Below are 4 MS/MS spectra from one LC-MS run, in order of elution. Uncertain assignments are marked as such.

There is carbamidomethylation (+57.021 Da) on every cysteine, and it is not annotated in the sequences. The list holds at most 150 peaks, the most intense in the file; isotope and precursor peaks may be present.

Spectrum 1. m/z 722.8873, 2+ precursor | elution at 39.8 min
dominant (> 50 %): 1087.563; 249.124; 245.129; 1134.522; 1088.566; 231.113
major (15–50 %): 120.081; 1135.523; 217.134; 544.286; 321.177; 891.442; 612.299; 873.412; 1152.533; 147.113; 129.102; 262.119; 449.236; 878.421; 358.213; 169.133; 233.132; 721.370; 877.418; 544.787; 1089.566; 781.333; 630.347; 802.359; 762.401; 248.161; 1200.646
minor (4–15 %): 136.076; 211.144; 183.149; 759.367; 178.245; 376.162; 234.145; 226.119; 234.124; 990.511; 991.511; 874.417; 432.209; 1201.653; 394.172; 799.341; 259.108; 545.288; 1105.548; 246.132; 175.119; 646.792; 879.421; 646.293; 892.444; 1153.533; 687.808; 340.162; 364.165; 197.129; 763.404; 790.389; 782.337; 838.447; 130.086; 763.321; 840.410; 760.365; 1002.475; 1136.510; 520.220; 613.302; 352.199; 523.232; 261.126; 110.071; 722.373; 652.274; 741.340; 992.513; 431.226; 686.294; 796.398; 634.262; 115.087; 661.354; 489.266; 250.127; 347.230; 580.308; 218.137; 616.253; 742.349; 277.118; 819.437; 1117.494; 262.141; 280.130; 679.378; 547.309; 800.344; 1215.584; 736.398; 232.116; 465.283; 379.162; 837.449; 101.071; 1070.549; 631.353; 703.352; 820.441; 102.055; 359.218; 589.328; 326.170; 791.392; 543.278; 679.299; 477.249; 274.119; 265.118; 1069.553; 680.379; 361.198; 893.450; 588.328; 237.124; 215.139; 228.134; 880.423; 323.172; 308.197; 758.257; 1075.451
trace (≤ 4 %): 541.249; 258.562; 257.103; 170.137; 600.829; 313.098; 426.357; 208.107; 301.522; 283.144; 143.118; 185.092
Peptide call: FPLPVETNGE(me)VTK - 90%
PTMs: methylation on E10 | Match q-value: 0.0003 | Order taken from the database: F1-P2, G9-E10
Marked peaks: 102.055 (immonium E); 120.081 (immonium F); 129.102 (y_1-H2O); 130.086 (y_1-NH3); 147.113 (y_1); 217.134 (a_2); 218.137 (a_2 isotope); 245.129 (b_2); 246.132 (b_2 isotope); 248.161 (y_2); 308.197 (internal PLP); 326.170 (internal PVE); 347.230 (y_3); 358.213 (b_3); 359.218 (b_3 isotope); 544.286 (y_10^2); 544.787 (y_10^2 isotope); 545.288 (y_10^2 2nd isotope); 547.309 (y_5); 600.829 (y_11^2); 661.354 (y_6); 762.401 (y_7); 763.404 (y_7 isotope); 891.442 (y_8); 892.444 (y_8 isotope); 893.450 (y_8 2nd isotope); 990.511 (y_9); 991.511 (y_9 isotope); 992.513 (y_9 2nd isotope); 1069.553 (y_10-H2O); 1070.549 (y_10-H2O isotope); 1087.563 (y_10); 1088.566 (y_10 isotope); 1089.566 (y_10 2nd isotope); 1200.646 (y_11); 1201.653 (y_11 isotope)

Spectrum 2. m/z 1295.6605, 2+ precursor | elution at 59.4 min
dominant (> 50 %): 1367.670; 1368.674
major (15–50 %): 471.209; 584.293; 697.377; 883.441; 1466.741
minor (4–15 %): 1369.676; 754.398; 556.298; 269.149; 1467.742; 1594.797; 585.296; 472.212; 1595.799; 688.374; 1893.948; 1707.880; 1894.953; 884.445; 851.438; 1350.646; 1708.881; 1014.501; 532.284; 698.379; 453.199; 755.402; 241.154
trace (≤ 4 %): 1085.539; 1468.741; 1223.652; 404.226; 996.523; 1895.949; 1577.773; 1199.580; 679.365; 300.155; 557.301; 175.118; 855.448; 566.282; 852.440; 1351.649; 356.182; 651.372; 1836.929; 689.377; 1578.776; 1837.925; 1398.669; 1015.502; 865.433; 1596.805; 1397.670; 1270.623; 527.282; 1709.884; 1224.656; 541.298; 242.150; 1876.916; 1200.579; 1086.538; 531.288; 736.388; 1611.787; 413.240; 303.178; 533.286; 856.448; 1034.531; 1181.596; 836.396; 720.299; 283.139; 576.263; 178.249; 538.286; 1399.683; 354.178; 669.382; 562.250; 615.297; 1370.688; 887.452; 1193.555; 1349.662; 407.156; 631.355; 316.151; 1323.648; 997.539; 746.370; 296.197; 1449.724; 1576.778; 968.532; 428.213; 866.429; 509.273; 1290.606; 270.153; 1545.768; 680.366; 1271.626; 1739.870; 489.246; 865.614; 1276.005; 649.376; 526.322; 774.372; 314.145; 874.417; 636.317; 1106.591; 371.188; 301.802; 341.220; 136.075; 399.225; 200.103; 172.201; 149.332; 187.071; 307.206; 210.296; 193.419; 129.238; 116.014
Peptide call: (+26)-IESDLLGELQVPANAYYGVQTQR - 90%
PTMs: an acetaldehyde adduct on the N-terminus | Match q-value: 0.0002 | Order taken from the database: I1-E2
Marked peaks: 136.075 (immonium Y); 175.118 (y_1); 187.071 (internal GE); 241.154 (a_2); 242.150 (internal LQ); 269.149 (b_2); 270.153 (b_2 isotope); 283.139 (internal PAN); 300.155 (internal LGE); 303.178 (y_2); 316.151 (internal SDL); 341.220 (internal LQV); 354.178 (internal PANA); 356.182 (b_3); 399.225 (internal DLLG); 404.226 (y_3); 413.240 (internal LLGE); 428.213 (internal GELQ); 453.199 (b_4-H2O); 471.209 (b_4); 472.212 (b_4 isotope); 532.284 (y_4); 533.286 (y_4 isotope); 556.298 (a_5); 557.301 (a_5 isotope); 566.282 (b_5-H2O); 584.293 (b_5); 585.296 (b_5 isotope); 631.355 (y_5); 669.382 (a_6); 679.365 (b_6-H2O); 680.366 (b_6-H2O isotope); 688.374 (y_6); 689.377 (y_6 isotope); 697.377 (b_6); 698.379 (b_6 isotope); 736.388 (b_7-H2O); 754.398 (b_7); 755.402 (b_7 isotope); 851.438 (y_7); 852.440 (y_7 isotope); 855.448 (a_8); 856.448 (a_8 isotope); 865.433 (b_8-H2O); 866.429 (b_8-H2O isotope); 883.441 (b_8); 884.445 (b_8 isotope); 968.532 (a_9); 996.523 (b_9); 1014.501 (y_8); 1015.502 (y_8 isotope); 1085.539 (y_9); 1086.538 (y_9 isotope); 1199.580 (y_10); 1200.579 (y_10 isotope); 1223.652 (b_11); 1224.656 (b_11 isotope); 1270.623 (y_11); 1271.626 (y_11 isotope); 1349.662 (y_12-H2O); 1350.646 (y_12-NH3); 1351.649 (y_12-NH3 isotope); 1367.670 (y_12); 1368.674 (y_12 isotope); 1369.676 (y_12 2nd isotope); 1370.688 (y_12 3rd isotope); 1449.724 (y_13-NH3); 1466.741 (y_13); 1467.742 (y_13 isotope); 1468.741 (y_13 2nd isotope); 1576.778 (y_14-H2O); 1577.773 (y_14-NH3); 1578.776 (y_14-NH3 isotope); 1594.797 (y_14); 1595.799 (y_14 isotope); 1596.805 (y_14 2nd isotope); 1707.880 (y_15); 1708.881 (y_15 isotope); 1709.884 (y_15 2nd isotope); 1836.929 (y_16); 1837.925 (y_16 isotope); 1876.916 (y_17-NH3); 1893.948 (y_17); 1894.953 (y_17 isotope); 1895.949 (y_17 2nd isotope)

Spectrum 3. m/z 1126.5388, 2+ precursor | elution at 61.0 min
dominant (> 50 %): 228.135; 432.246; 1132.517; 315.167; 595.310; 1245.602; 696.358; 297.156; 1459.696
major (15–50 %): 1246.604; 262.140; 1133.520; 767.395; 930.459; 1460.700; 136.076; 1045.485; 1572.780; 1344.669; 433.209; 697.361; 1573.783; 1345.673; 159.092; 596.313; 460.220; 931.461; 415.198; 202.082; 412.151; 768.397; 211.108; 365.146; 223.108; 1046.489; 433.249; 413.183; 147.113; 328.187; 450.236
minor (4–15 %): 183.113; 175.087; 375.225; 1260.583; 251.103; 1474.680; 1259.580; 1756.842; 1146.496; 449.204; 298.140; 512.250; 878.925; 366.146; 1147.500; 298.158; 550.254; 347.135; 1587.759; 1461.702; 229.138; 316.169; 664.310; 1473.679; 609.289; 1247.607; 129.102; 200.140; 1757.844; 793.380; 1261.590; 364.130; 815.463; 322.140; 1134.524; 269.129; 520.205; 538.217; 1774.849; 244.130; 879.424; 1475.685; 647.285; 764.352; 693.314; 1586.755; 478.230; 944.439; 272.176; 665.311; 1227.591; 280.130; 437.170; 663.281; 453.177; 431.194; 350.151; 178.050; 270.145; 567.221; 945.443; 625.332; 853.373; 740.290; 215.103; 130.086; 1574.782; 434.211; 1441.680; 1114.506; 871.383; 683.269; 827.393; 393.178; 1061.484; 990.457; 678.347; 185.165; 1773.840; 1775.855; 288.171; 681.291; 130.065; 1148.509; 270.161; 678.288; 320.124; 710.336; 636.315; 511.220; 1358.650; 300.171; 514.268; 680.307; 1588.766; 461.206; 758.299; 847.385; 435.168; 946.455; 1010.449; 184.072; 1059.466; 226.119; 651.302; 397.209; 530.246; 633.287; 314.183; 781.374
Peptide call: LNSYW(ox)LDVLSDYATYGIDK - 75%
Marked peaks: 129.102 (y_1-H2O); 130.086 (y_1-NH3); 136.076 (immonium Y); 147.113 (y_1); 159.092 (immonium W); 184.072 (internal NS-H2O); 200.140 (a_2); 202.082 (internal NS); 211.108 (b_2-NH3); 215.103 (internal DV); 223.108 (internal SY-CO); 228.135 (b_2); 229.138 (b_2 isotope); 244.130 (y_2-H2O); 251.103 (internal SY); 262.140 (y_2); 288.171 (internal W(ox)L-CO); 297.156 (b_3-H2O); 298.140 (b_3-NH3); 298.158 (b_3-H2O isotope); 315.167 (b_3); 316.169 (internal W(ox)L); 322.140 (internal TYG); 328.187 (internal LDV); 347.135 (internal NSY-H2O); 365.146 (internal NSY); 366.146 (internal YW(ox)); 375.225 (y_3); 393.178 (internal ATYG); 431.194 (internal W(ox)LD); 432.246 (y_4); 433.249 (y_4 isotope); 435.168 (internal SYW(ox)-H2O); 437.170 (internal SDYA); 449.204 (internal YGID); 450.236 (a_4); 453.177 (internal SYW(ox)); 460.220 (b_4-H2O); 461.206 (b_4-NH3); 478.230 (b_4); 567.221 (internal NSYW(ox)); 595.310 (y_5); 596.313 (y_5 isotope); 663.281 (b_5-NH3); 678.347 (y_6-H2O); 680.307 (b_5); 696.358 (y_6); 697.361 (y_6 isotope); 767.395 (y_7); 768.397 (y_7 isotope); 878.925 (y_15-H2O^2); 879.424 (y_15-H2O^2 isotope); 930.459 (y_8); 931.461 (y_8 isotope); 990.457 (b_8-NH3); 1045.485 (y_9); 1046.489 (y_9 isotope); 1061.484 (y_18-NH3^2); 1114.506 (y_10-H2O); 1132.517 (y_10); 1133.520 (y_10 isotope); 1134.524 (y_10 2nd isotope); 1227.591 (y_11-H2O); 1245.602 (y_11); 1246.604 (y_11 isotope); 1247.607 (y_11 2nd isotope); 1344.669 (y_12); 1345.673 (y_12 isotope); 1441.680 (y_13-H2O); 1459.696 (y_13); 1460.700 (y_13 isotope); 1461.702 (y_13 2nd isotope); 1572.780 (y_14); 1573.783 (y_14 isotope); 1574.782 (y_14 2nd isotope); 1756.842 (y_15-H2O); 1757.844 (y_15-H2O isotope); 1774.849 (y_15); 1775.855 (y_15 isotope)

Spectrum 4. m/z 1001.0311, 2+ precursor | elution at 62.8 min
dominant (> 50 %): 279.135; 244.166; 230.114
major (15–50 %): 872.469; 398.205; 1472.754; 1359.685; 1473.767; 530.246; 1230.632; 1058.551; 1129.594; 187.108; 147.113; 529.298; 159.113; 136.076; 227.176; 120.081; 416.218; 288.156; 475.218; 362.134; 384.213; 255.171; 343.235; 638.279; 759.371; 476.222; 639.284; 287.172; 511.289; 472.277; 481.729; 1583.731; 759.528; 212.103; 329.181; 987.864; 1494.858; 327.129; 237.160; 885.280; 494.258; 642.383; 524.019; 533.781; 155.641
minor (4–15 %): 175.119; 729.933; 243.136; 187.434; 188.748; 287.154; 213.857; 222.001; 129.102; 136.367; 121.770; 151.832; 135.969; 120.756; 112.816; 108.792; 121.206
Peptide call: SVTQILETAWSAVE(me)EVPK - 80%
Marked peaks: 129.102 (y_1-H2O); 147.113 (y_1); 159.113 (a_2); 187.108 (b_2); 212.103 (internal TQ-H2O); 227.176 (internal IL); 230.114 (internal TQ); 243.136 (internal LE); 244.166 (y_2); 288.156 (b_3); 329.181 (internal VTQ); 343.235 (y_3); 398.205 (b_4-H2O); 416.218 (b_4); 472.277 (y_4); 511.289 (b_5-H2O); 529.298 (b_5); 642.383 (b_6); 872.469 (b_8); 1058.551 (y_9); 1129.594 (b_10); 1230.632 (y_11); 1359.685 (y_12); 1472.754 (y_13); 1473.767 (y_13 isotope)

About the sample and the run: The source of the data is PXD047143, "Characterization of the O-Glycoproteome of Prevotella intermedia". The sample analysed here came from Prevotella intermedia ATCC 25611 = DSM 20706. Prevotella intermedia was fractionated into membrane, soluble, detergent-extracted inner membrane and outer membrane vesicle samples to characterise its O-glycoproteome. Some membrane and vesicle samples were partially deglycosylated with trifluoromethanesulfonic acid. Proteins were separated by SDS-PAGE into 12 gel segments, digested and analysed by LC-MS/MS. Proteolysis was carried out with trypsin. Which instrument? Orbitrap Fusion Lumos.